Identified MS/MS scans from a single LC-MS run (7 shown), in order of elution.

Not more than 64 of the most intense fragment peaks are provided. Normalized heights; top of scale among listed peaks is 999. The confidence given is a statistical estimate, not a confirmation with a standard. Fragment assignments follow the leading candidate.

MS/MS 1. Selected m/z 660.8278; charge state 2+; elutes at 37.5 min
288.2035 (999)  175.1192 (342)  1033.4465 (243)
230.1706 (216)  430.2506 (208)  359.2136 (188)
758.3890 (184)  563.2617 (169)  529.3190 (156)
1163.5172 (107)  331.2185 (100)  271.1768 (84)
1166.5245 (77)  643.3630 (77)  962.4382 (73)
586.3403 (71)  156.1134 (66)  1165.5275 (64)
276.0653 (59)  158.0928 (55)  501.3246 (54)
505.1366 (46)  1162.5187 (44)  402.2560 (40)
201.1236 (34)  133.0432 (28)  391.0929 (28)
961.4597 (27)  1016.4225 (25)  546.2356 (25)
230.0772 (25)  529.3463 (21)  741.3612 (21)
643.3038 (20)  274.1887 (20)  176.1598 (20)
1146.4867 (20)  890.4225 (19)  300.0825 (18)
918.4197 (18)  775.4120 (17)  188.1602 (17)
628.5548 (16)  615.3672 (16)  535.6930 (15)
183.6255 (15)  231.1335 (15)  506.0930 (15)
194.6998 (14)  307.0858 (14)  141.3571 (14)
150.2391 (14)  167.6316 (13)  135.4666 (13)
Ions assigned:
y1 +R	175.1192
y2 +I	288.2035
y4 +C[+57.0215]D	563.2617
y8	962.4382
b1 +[+229.1629]-E	359.2136
b2 +A	430.2506
b3 +V	529.3190
b4 +N	643.3630
b5 +D	758.3890
b6 +C[+57.0215]	918.4197
b7 +D	1033.4465
y1-NH3	158.0928
y2-NH3	271.1768
y4-NH3	546.2356
b5-NH3	741.3612
b7-NH3	1016.4225
a1	331.2185
a2	402.2560
a3	501.3246
a4	615.3672
a6	890.4225
internal ND	230.0772
internal DC[+57.0215]	276.0653
internal DC[+57.0215]D	391.0929
internal NDC[+57.0215]D	505.1366
imm. C(cam)	133.0432
whole tag	230.1706
Best hit: [+229.1629]-EAVNDC[+57.0215]DIR
Est. probability: 99%
Could also be: none
Calculated monoisotopic mass: 1319.6343 Da
Share of listed intensity explained: 81%
Protein: Disintegrin and metalloproteinase domain-containing protein 22 (Adam22, Q9R1V6)
Location: 503-511
Organism: Mus musculus

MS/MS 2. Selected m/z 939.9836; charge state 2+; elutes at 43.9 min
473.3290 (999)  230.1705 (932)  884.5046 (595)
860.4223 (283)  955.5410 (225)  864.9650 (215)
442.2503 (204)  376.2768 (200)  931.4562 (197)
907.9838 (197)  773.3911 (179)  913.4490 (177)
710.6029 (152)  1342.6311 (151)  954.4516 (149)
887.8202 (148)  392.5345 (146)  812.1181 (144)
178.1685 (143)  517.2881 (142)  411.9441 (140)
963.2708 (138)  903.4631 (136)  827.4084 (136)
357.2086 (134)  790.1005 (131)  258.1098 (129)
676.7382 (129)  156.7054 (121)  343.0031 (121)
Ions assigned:
y1 +K[+229.1629]	376.2768
y2 +P	473.3290
y6	884.5046
y7 +A	955.5410
b2-CH4SO	442.2503
b5-CH4SO	773.3911
b6-CH4SO	860.4223
b11-CH4SO	1342.6311
parent-CH4SO++	907.9838
parent-NH3++	931.4562
whole tag	230.1705
Best hit: [+229.1629]-M[+15.9949]ETETSAPGEQPK[+229.1629]
Est. probability: 90%
Could also be: none
Calculated monoisotopic mass: 1877.9446 Da
Share of listed intensity explained: 60%
Protein: Electrogenic sodium bicarbonate cotransporter 1 (Slc4a4, O88343)
Location: 857-869
Organism: Mus musculus

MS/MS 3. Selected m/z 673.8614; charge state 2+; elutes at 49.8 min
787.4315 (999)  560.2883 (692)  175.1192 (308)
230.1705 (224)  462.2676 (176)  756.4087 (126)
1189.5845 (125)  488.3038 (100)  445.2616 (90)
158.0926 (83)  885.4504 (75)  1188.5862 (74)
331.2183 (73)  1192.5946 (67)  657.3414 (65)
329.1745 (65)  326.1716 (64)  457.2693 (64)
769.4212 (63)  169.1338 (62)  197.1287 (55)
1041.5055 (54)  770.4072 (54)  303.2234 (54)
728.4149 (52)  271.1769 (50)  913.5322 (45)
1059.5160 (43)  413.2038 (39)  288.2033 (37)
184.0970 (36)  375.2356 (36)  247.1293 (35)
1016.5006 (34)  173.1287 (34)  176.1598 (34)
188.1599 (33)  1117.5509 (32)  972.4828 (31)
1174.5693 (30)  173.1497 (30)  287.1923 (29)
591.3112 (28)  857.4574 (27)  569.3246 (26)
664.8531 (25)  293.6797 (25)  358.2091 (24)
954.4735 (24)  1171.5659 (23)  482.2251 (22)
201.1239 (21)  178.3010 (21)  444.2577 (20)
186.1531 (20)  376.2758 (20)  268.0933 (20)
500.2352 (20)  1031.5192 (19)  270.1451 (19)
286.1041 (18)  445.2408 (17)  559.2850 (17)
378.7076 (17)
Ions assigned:
y1 +R	175.1192
y2 +L	288.2033
y3 +S	375.2356
y4 +S	462.2676
y5 +E	591.3112
y7 +PV	787.4315
y9 +ND	1016.5006
b1 +[+229.1629]-T	331.2183
b2 +N	445.2616
b3 +D	560.2883
b4 +P	657.3414
b5 +V	756.4087
b6 +E	885.4504
b7 +S	972.4828
b8 +S	1059.5160
y1-NH3	158.0926
y2-NH3	271.1769
y3-NH3	358.2091
y4-H2O	444.2577
y4-NH3	445.2408
y7-H2O	769.4212
y7-NH3	770.4072
b7-H2O	954.4735
b8-H2O	1041.5055
a1	303.2234
a5	728.4149
a6	857.4574
a8	1031.5192
parent-H2O++	664.8531
internal PV-CO	169.1338
internal SL-CO	173.1287
internal PV	197.1287
internal SL	201.1239
internal PVE	326.1716
internal PVES	413.2038
internal PVESS	500.2352
whole tag	230.1705
Best hit: [+229.1629]-TNDPVESSLR
Est. probability: 99%
Could also be: none
Calculated monoisotopic mass: 1345.7040 Da
Share of listed intensity explained: 79%
Protein: Ankyrin-3 (Ank3, G5E8K5)
Location: 1321-1330
Organism: Mus musculus

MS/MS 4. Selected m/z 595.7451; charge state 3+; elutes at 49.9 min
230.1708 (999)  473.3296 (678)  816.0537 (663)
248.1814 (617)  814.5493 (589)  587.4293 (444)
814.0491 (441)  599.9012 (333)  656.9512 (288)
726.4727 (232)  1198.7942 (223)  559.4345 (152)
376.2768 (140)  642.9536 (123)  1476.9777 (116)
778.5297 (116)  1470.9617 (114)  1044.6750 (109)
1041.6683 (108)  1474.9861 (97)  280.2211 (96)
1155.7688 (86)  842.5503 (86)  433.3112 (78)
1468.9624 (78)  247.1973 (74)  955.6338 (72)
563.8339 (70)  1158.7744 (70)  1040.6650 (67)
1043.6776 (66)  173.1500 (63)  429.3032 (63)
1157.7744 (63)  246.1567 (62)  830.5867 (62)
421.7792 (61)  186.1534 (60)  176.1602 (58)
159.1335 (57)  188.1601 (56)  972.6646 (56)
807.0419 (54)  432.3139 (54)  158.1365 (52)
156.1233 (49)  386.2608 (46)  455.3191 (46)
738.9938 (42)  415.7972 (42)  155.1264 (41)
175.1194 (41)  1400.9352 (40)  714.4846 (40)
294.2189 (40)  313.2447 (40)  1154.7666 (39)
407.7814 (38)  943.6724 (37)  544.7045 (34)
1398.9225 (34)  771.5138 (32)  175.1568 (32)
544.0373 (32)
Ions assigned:
y1 +K[+229.1629]	376.2768
y2 +P	473.3296
y3 +K[+229.1629]	830.5867
y3++	415.7972
y4 +L	943.6724
y7 +PSA	1198.7942
y7++	599.9012
b1 +[+229.1629]-K[+229.1629]	587.4293
b1++	294.2189
b3 +PS	771.5138
b3++	386.2608
b4 +A	842.5503
b4++	421.7792
b5 +L	955.6338
b6++ +K[+229.1629]	656.9512
y2-H2O	455.3191
a1	559.4345
internal PSALK[+229.1629]	726.4727
whole tag	230.1708
Best hit: [+229.1629]-K[+229.1629]PSALK[+229.1629]PK[+229.1629]
Est. probability: 99%
Could also be: none
Calculated monoisotopic mass: 1784.2059 Da
Share of listed intensity explained: 45%
Protein: Microtubule-associated protein 1B (Map1b, P14873)
Location: 748-755
Organism: Mus musculus

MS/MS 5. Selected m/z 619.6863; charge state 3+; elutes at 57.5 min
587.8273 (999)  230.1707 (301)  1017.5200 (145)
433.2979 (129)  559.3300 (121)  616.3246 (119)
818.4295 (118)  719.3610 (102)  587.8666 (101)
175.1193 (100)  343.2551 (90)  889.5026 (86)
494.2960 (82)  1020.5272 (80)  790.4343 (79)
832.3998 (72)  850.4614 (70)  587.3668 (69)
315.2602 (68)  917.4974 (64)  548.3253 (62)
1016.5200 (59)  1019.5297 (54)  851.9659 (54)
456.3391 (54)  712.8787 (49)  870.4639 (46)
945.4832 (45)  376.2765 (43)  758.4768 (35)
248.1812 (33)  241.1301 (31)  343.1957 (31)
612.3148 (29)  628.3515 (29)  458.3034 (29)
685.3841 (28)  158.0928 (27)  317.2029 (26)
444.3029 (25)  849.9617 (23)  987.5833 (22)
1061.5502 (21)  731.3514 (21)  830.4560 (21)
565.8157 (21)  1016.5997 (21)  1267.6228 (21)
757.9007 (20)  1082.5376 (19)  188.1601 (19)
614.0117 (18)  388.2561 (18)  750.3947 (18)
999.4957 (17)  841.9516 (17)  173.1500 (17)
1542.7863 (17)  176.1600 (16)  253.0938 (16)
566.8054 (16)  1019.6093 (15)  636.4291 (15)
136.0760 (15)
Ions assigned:
y1 +K[+229.1629]	376.2765
y2 +G	433.2979
y3 +D	548.3253
y4 +H	685.3841
y4++	343.1957
y6 +GQ	870.4639
y8 +PD	1082.5376
y11++ +LYR	757.9007
b1 +[+229.1629]-I	343.2551
b2 +L	456.3391
b4++ +YR	388.2561
b6 +PD	987.5833
b6++	494.2960
b10++	712.8787
b4-NH3	758.4768
a1	315.2602
parent-NH3+++	614.0117
imm. Y	136.0760
whole tag	230.1707
Best hit: [+229.1629]-ILYRPDGQHDGK[+229.1629]
Est. probability: 99%
Could also be: none
Calculated monoisotopic mass: 1856.0310 Da
Share of listed intensity explained: 27%
Protein: Contactin-1 (Cntn1, P12960)
Location: 944-955
Organism: Mus musculus
Another precursor seems to contribute: [+229.1629]-LTDC[+57.0215]VVM[+15.9949]R (2+), giving y1 175.1193, b2 444.3029, b3 559.3300, b4 719.3610, b5 818.4295, b6 917.4974

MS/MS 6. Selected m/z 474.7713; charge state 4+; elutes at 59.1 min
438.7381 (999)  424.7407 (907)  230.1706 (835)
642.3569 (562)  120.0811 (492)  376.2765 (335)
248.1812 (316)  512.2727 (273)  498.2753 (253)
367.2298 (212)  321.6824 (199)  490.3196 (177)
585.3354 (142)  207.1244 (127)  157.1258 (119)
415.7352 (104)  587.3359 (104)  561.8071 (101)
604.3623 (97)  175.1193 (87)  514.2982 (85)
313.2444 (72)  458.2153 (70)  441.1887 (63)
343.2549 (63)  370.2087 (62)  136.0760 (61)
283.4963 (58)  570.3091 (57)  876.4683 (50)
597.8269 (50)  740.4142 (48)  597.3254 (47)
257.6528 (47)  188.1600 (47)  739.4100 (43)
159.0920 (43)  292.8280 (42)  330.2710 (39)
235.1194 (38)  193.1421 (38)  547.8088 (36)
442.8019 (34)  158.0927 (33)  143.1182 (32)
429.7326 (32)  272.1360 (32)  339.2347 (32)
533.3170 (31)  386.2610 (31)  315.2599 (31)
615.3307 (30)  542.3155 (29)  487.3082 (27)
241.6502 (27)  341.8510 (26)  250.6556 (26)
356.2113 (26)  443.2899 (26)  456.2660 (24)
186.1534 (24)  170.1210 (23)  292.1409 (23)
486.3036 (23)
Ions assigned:
y1 +K[+229.1629]	376.2765
y2 +N	490.3196
y3 +N	604.3623
b1 +[+229.1629]-H	367.2298
b2 +F	514.2982
b2++	257.6528
b3 +A	585.3354
b4 +G	642.3569
b4++	321.6824
b5 +P	739.4100
b5++	370.2087
b6 +H	876.4683
b6++	438.7381
b6+++	292.8280
b7++ +F	512.2727
b7+++	341.8510
b8++ +V	561.8071
b9++ +A	597.3254
y3-NH3	587.3359
b6-H2O++	429.7326
a1	339.2347
a2	486.3036
internal PH-CO	207.1244
internal PH	235.1194
internal GPH	292.1409
imm. F	120.0811
whole tag	230.1706
b9++ 13C	597.8269
Best hit: [+229.1629]-HFAGPHFVAVNNK[+229.1629]
Est. probability: 99%
Could also be: none
Calculated monoisotopic mass: 1895.0572 Da
Share of listed intensity explained: 64%
Protein: Tripartite motif-containing protein 3 (Trim3, Q9R1R2)
Location: 621-633
Organism: Mus musculus

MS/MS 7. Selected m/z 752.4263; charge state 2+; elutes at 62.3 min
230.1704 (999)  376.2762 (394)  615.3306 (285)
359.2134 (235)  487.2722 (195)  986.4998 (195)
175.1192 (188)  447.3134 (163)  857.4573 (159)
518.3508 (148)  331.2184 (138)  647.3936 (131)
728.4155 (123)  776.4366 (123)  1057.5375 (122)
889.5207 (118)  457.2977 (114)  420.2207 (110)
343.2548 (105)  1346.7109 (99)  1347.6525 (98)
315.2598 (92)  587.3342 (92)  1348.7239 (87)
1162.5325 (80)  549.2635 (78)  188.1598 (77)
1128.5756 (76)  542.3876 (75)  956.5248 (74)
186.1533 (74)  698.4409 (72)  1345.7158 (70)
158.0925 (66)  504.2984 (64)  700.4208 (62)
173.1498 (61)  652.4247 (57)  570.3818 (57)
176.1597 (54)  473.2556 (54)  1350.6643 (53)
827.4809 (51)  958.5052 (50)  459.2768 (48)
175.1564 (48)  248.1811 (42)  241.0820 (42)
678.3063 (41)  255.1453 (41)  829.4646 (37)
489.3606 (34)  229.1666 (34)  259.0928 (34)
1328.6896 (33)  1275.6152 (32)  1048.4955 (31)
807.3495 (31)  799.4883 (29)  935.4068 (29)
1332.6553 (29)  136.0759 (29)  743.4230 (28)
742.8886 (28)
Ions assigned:
y1 +K[+229.1629]	376.2762
y2 +A	447.3134
y3 +A	518.3508
y4 +E	647.3936
y5 +E	776.4366
y6 +L	889.5207
b1 +[+229.1629]-E	359.2134
b2 +Q	487.2722
b3 +Q	615.3306
b4 +L	728.4155
b5 +E	857.4573
b6 +E	986.4998
b7 +A	1057.5375
b8 +A	1128.5756
a1	331.2184
a2	459.2768
a3	587.3342
a4	700.4208
a5	829.4646
a6	958.5052
parent-H2O++	743.4230
internal EE-H2O	241.0820
internal EE	259.0928
whole tag	230.1704
Best hit: [+229.1629]-EQQLEEAAK[+229.1629]
Est. probability: 99%
Could also be: none
Calculated monoisotopic mass: 1502.8346 Da
Share of listed intensity explained: 61%
Protein: Nuclear mitotic apparatus protein 1 (Numa1, E9Q7G0)
Location: 558-566
Organism: Mus musculus
Another precursor seems to contribute: [+229.1629]-LNLQEEEGSTR (2+), giving y1 175.1192, y4 420.2207, b2 457.2977, y5 549.2635, b3 570.3818, y6 678.3063, b4 698.4409, y7 807.3495, b5 827.4809, y8 935.4068, b6 956.5248, y9 1048.4955, y10 1162.5325

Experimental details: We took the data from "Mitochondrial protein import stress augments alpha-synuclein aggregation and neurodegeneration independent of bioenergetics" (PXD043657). Organism(s): Mus musculus. Sample conditions: material: spinal cord, Triton X-100 insoluble fraction; extract: 0.5% Triton X-100 insoluble fraction. Proteins were digested with trypsin. Note that the instrument was Orbitrap Fusion Lumos.